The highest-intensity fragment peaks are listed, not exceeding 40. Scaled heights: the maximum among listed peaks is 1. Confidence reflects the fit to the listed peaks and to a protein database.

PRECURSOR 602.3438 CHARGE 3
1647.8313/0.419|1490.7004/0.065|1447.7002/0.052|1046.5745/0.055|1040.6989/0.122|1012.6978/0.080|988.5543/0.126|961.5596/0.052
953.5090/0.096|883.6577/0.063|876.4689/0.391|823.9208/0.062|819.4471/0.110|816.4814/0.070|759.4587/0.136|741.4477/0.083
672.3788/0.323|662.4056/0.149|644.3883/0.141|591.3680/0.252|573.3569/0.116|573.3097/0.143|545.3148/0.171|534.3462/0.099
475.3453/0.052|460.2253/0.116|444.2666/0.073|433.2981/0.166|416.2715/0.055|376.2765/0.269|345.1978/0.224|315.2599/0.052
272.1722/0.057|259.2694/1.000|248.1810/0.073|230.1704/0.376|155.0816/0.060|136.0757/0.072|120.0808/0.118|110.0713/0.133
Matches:
* (tmt)-N(deam)DLVFGIGPAGTGK(tmt)	firm
Mods: a TMT 6/10/11-plex tag on the N-terminus, deamidation on N1 and a TMT 6/10/11-plex tag on K14
Chemical formula: C76[13C]8H135N17[15N]2O24
Calculated monoisotopic mass: 1804.0136 Da
Backbone bonds with an ion: 13 of 13
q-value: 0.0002
Order taken from the database: none
Peaks accounted for:
1647.8313/0.419 <?>|1490.7004/0.065 <?>|1447.7002/0.052 <?>|1046.5745/0.055 <b8>|1040.6989/0.122 <?>|1012.6978/0.080 <?>|988.5543/0.126 <?>|961.5596/0.052 <?>
953.5090/0.096 <?>|883.6577/0.063 <?>|876.4689/0.391 <b6>|823.9208/0.062 <?>|819.4471/0.110 <b5>|816.4814/0.070 <y7>|759.4587/0.136 <y6>|741.4477/0.083 <y6-H2O>
672.3788/0.323 <b4>|662.4056/0.149 <y5>|644.3883/0.141 <y5-H2O>|591.3680/0.252 <y4>|573.3569/0.116 <y4-H2O>|573.3097/0.143 <b3>|545.3148/0.171 <a3>|534.3462/0.099 <y3>
475.3453/0.052 <?>|460.2253/0.116 <b2>|444.2666/0.073 <?>|433.2981/0.166 <y2>|416.2715/0.055 <y2-NH3>|376.2765/0.269 <y1>|345.1978/0.224 <b1>|315.2599/0.052 <?>
272.1722/0.057 <?>|259.2694/1.000 <?>|248.1810/0.073 <?>|230.1704/0.376 <cleaved tag>|155.0816/0.060 <int GP>|136.0757/0.072 <?>|120.0808/0.118 <Imm-F>|110.0713/0.133 <?>

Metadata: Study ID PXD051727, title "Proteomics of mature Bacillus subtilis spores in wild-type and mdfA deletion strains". Species: Bacillus subtilis PY79. Recorded for this sample: strain: PY79; material: mature spores; extract: high pH reversed-phase peptide fraction; fraction: 4. The proteins had been digested by trypsin. Acquisition instrument: Orbitrap Fusion.